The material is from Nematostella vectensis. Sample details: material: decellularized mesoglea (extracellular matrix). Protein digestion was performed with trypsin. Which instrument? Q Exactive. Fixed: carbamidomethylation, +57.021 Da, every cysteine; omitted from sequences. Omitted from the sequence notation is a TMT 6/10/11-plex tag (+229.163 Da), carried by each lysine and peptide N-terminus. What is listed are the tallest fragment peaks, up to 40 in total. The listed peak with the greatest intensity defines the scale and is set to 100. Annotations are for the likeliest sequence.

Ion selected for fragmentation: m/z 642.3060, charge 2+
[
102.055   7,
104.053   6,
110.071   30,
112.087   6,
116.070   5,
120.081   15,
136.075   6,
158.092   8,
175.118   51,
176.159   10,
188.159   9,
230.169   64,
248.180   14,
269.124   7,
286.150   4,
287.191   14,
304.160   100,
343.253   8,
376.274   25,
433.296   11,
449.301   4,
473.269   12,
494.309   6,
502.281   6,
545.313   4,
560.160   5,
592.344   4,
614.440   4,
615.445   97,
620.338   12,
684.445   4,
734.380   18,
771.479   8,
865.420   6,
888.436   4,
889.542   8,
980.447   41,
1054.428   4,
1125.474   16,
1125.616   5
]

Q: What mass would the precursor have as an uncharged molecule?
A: 1282.597 Da, obtained as 2 × (m/z − 1.00728).

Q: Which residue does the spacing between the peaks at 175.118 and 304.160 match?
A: Between the peaks lies a gap of 129.042, matching glutamate (E), for which the residue mass is 129.043.

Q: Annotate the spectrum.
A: 102.055 = E immonium; 104.053 = M immonium; 112.087 = R-17 immonium; 120.081 = F immonium; 158.092 = y1-17; 175.118 = y1; 230.169 = intact tag; 286.150 = y2-18; 287.191 = b1; 304.160 = y2; 473.269 = b2; 592.344 = a3; 620.338 = b3; 734.380 = b4; 865.420 = b5; 980.447 = b6

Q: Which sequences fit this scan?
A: GWFNMDER
Estimated confidence: 99%

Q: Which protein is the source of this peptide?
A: Dynein heavy chain 1, axonemal (NEMVEDRAFT_v1g60046, A7S0X9), residues 496 to 503.

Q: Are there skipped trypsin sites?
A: Missed cleavages: none.

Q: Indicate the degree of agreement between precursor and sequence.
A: The error is +0.5 ppm, given a calculated m/z of 642.3056.